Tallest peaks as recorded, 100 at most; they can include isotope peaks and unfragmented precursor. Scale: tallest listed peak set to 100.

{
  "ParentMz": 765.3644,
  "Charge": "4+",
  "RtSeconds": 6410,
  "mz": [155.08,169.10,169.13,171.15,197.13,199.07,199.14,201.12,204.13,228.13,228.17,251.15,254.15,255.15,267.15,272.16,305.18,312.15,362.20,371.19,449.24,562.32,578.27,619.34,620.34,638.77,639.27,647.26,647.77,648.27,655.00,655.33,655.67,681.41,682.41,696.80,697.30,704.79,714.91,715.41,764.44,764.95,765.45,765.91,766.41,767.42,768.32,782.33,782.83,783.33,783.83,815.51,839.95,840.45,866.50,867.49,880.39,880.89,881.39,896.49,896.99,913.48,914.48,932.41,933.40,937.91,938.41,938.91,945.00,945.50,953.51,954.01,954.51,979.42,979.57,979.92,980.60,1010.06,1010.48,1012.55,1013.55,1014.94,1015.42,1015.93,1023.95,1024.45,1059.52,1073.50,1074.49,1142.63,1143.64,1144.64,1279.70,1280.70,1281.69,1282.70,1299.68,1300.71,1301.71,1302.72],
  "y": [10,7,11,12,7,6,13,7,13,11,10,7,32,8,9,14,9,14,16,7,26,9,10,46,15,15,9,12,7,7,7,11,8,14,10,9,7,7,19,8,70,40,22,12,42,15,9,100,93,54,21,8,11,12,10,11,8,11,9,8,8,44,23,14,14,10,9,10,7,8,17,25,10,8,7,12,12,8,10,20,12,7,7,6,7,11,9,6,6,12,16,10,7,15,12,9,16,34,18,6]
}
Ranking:
* GVMPMHC(cam)SANHAVGNPVDTAVFFGLSGTGK, 99%
PTMs: carbamidomethylation on C7
Chemical formula: C132H204N38O40S3
Calculated monoisotopic mass: 3057.4259 Da
Share of listed intensity explained: 46%
Backbone bonds with an ion: 13 of 29
From protein: Phosphoenolpyruvate carboxykinase (ATP) (pckA, Q5LVJ2)
Position in protein: 214-243
Protein's organism: Ruegeria pomeroyi
Assigned peaks: [(204.13, "y2"), (228.13, "internal AVG"), (254.15, "internal TAV-H2O"), (255.15, "internal TAV-H2O+i"), (272.16, "internal TAV"), (305.18, "y3"), (312.15, "internal PVD"), (362.20, "y4"), (449.24, "y5"), (562.32, "y6"), (619.34, "y7"), (620.34, "y7+i"), (647.26, "b12²⁺"), (647.77, "b12²⁺+i"), (648.27, "b12²⁺+2i"), (696.80, "b13²⁺"), (782.33, "b15²⁺"), (782.83, "b15²⁺+i"), (783.33, "b15²⁺+2i"), (783.83, "b15²⁺+3i"), (880.39, "b17²⁺"), (880.89, "b17²⁺+i"), (881.39, "b17²⁺+2i"), (913.48, "y9"), (914.48, "y9+i"), (937.91, "b18²⁺"), (938.41, "b18²⁺+i"), (938.91, "b18²⁺+2i"), (979.42, "b19-H2O²⁺"), (979.92, "b19-NH3²⁺"), (1012.55, "y10"), (1013.55, "y10+i"), (1014.94, "b20-H2O²⁺"), (1023.95, "b20²⁺"), (1024.45, "b20²⁺+i")]

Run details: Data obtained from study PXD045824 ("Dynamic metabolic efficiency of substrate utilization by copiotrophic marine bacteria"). The study's record names Alteromonas macleodii and Ruegeria pomeroyi DSS-3. Sample conditions: strain: DSS-3; material: cells; medium: glucose + acetate. Cleavage enzyme: trypsin. The spectra were recorded on Orbitrap Fusion.